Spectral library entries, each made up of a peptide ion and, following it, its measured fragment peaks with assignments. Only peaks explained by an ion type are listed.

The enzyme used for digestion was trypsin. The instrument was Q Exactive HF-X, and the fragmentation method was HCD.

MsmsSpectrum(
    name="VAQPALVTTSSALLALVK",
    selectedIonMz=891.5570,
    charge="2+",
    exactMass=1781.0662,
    masses=[101.073,129.104,141.104,143.120,147.115,169.100,171.115,200.106,213.163,226.122,246.186,271.180,282.185,299.176,359.271,381.255,430.308,467.268,482.302,543.399,563.331,580.353,679.423,727.519,733.462,742.470,797.496,814.554,901.584,1002.635,1103.684,1202.753,1315.837,1483.932],
    heights=[76,5,7,14,9,32,33,13,6,6,9,6,51,48,9,42,13,14,7,6,5,27,11,5,5,38,27,13,23,31,100,60,22,74],
    ann=["immonium Q","y1-H2O","internal PA-CO","a2","y1","internal PA","b2","internal AQ","internal LV","internal QP","y2","a3","internal PAL","b3","y3","internal PALV","y4","b5","internal PALVT","y5","b6-NH3","b6","b7","y7","y15-H2O^2","y15^2","y16-H2O^2","y8","y9","y10","y11","y12","y13","y15"]
)
Match confidence: very strong, 99%

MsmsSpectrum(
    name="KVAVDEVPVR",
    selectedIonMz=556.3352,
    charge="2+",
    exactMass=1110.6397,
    masses=[101.109,102.057,175.123,211.147,228.174,299.212,354.220,371.246,470.317,599.359,714.388,813.462,884.497,983.564],
    heights=[7,8,16,7,14,7,9,12,16,24,40,23,100,41],
    ann=["a1","immonium E","y1","b2-NH3","b2","b3","y3-NH3","y3","y4","y5","y6","y7","y8","y9"]
)
Match confidence: very strong, 99%

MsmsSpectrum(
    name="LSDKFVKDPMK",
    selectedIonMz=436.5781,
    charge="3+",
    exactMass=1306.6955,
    masses=[120.083,129.104,130.088,147.115,173.131,201.127,278.157,375.211,427.226,597.823,864.477],
    heights=[16,100,32,65,14,11,34,63,12,31,15],
    ann=["immonium F","y1-H2O","y1-NH3","y1","a2","b2","y2","y3","b4-NH3","y10^2","y7"]
)
Match confidence: very strong, 99%

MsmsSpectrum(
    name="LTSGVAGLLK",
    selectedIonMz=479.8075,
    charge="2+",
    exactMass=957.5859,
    masses=[129.067,129.104,130.088,147.115,161.094,187.147,189.090,197.131,215.142,242.153,260.200,284.165,363.734,373.287,430.310,470.799,501.346,600.417,657.440,726.459,744.471,845.530],
    heights=[5,7,6,12,4,76,5,23,48,4,10,7,4,4,14,4,25,6,22,5,100,33],
    ann=["internal AG","y1-H2O","y1-NH3","y1","internal TS-CO","a2","internal TS","b2-H2O","b2","internal AGL","y2","b3-H2O","y8-H2O^2","y3","y4","precursor-H2O^2","y5","y6","y7","y8-H2O","y8","y9"]
)
Match confidence: very strong, 99%